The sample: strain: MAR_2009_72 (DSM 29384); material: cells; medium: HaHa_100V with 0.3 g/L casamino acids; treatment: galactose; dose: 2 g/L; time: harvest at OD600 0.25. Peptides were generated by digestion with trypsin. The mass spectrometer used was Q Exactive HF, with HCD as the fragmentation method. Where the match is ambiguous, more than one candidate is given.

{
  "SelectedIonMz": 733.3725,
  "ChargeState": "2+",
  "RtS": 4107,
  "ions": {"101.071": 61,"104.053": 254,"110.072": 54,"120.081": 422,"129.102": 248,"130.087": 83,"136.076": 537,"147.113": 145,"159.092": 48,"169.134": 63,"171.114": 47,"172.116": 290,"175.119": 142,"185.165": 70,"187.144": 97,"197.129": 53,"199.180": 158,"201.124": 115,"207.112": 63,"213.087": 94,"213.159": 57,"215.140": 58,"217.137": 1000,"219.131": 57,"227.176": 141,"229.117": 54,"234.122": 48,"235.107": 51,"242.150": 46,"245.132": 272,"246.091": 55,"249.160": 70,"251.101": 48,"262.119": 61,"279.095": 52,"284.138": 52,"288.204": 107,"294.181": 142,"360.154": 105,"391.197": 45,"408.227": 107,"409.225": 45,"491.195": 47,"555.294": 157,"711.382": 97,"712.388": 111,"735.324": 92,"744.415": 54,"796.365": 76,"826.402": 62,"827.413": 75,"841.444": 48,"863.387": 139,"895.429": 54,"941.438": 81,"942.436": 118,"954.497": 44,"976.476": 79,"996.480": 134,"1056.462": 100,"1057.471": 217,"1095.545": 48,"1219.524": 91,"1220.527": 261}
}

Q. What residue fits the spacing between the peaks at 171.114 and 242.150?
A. The gap amounts to 71.036; the matching residue is alanine (A) at residue mass 71.037.

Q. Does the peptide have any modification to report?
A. No modifications to list.

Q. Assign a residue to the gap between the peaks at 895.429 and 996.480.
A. The distance between the peaks is 101.051, which fits the residue mass of threonine (T), 101.048.

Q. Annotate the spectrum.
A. [(104.053, "immonium M"), (120.081, "immonium F"), (171.114, "b2"), (175.119, "y1"), (242.150, "b3"), (796.365, "y6"), (895.429, "y7"), (996.480, "y8"), (1095.545, "y9")]

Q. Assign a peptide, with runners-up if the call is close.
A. {"LGAEVTVVEFMDR": "confident"}
Probable co-eluting peptide: MLYDDDGVFNFK (2+, m/z 732.33): y1 147.113, b2 245.132, y2 294.181, y3 408.227, y4 555.294, y6 711.382, y8 941.438, y9 1056.462, y10 1219.524